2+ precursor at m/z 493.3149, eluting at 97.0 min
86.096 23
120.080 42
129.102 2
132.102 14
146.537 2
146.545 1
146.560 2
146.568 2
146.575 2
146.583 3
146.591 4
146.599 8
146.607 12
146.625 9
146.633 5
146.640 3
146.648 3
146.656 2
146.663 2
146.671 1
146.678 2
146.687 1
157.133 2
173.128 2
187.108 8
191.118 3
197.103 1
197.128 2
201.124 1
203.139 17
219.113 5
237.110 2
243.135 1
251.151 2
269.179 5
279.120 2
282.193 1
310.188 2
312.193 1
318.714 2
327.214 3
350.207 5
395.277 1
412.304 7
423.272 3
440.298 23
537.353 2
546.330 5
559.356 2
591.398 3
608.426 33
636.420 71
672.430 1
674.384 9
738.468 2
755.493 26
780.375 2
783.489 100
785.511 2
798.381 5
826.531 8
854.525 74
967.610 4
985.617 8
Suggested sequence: RGLIPVFAL
Confidence: 99%
Elemental formula: C48H80N12O10
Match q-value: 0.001
Protein match: Cleavage and polyadenylation specificity factor subunit 3 (CPSF3, Q9UKF6)
Protein positions: 235-243
Organism: Homo sapiens
Residues the ladder does not order: R1-L3
Peaks accounted for: 86.096 = imm L/I, 120.080 = imm F, 132.102 = y1, 191.118 = int(FA-CO), 197.103 = b2-NH3, 197.128 = int(PV), 203.139 = y2, 219.113 = int(FA), 269.179 = b5++, 310.188 = b3-NH3, 318.714 = b6++, 327.214 = b3, 350.207 = y3, 412.304 = a4, 423.272 = b4-NH3, 440.298 = b4, 537.353 = b5, 546.330 = y5, 608.426 = a6, 636.420 = b6, 755.493 = a7, 783.489 = b7, 826.531 = a8, 854.525 = b8, 985.617 = precursor

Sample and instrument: The sample was sourced from Homo sapiens. The sample: run type: fraction series; strain: SK-N-MC expressing HLA-A*02:01; material: cells; health: Ewing sarcoma; treatment: untreated; extract: HLA class I peptides (bb7.2 immunoprecipitation); fraction: 6. The peptides went into the measurement without being digested by a protease. The measurements were made on Orbitrap Fusion.